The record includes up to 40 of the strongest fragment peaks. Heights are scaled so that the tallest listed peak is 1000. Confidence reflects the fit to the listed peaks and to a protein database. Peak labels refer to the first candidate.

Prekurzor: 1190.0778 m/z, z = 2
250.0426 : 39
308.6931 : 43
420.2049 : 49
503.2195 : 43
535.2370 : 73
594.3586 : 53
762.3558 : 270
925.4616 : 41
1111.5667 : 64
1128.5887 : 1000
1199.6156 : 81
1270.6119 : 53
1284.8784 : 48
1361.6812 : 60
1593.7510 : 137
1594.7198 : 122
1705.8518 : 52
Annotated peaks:
420.2049,y4
535.2370,y5 +D
762.3558,y7 +NI
1128.5887,y11
1199.6156,y12 +A
1593.7510,y15 +SC[Carbamidomethyl]F
1111.5667,y11-NH3
594.3586,int. PGVINI
Best match: GSEASLLQSC[Carbamidomethyl]FAPGVINIDSEGK
Reliability: 0.90
Lower-ranked matches: -
PTMs: carbamidomethylation on C10 | Theoretical neutral mass: 2378.1424 Da | Explained intensity: 78% | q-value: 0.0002 | Protein's organism: Trichoplusia ni | Measured neutral mass: 2378.141 Da

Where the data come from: Species in the dataset: Spodoptera frugiperda and Trichoplusia ni. Conditions of this sample: strain: High Five; material: cells; extract: tryptic peptides, high pH reversed-phase prefractionated; method: MaxQuant Andromeda peak list, HCD FTMS. Proteins were digested with trypsin. These are deconvoluted peaks, so an ion of higher charge, the precursor included, can appear at its 1+ m/z.